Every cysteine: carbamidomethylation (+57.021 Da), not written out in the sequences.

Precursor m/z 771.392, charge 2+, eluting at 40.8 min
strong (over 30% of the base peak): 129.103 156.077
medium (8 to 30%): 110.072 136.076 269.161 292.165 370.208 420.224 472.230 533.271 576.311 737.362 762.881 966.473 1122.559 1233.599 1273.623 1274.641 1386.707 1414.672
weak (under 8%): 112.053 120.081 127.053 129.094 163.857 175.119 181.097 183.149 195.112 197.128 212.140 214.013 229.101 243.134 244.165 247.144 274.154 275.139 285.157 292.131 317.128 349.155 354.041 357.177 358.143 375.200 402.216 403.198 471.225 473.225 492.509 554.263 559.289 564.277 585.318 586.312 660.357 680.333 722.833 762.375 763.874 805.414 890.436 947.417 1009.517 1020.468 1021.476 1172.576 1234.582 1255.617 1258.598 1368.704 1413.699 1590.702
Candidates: {"KYQGVTQGFYTIH": "firm, 99%"}
Share of listed intensity explained: 67%; Protein match: WD repeat-containing protein 26 (WDR26, Q9H7D7); Measured neutral mass: 1540.769 Da
Labelled peaks:
m/z 110.072: H immonium
m/z 120.081: F immonium
m/z 136.076: Y immonium
m/z 156.077: y1
m/z 269.161: y2
m/z 274.154: b2-H2O
m/z 275.139: b2-NH3
m/z 285.157: int(QGV)
m/z 292.131: int(YQ)
m/z 292.165: b2
m/z 370.208: y3
m/z 402.216: b3-H2O
m/z 403.198: b3-NH3
m/z 420.224: b3
m/z 533.271: y4
m/z 559.289: b5-NH3
m/z 576.311: b5
m/z 737.362: y6
m/z 762.881: p-NH3++
m/z 805.414: b7
m/z 966.473: y8
m/z 1009.517: b9
m/z 1122.559: y10
m/z 1172.576: b10
m/z 1233.599: y11-NH3
m/z 1255.617: b11-H2O
m/z 1273.623: b11
m/z 1368.704: b12-H2O
m/z 1386.707: b12

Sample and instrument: The sample was prepared from Homo sapiens. Frag. method: HCD.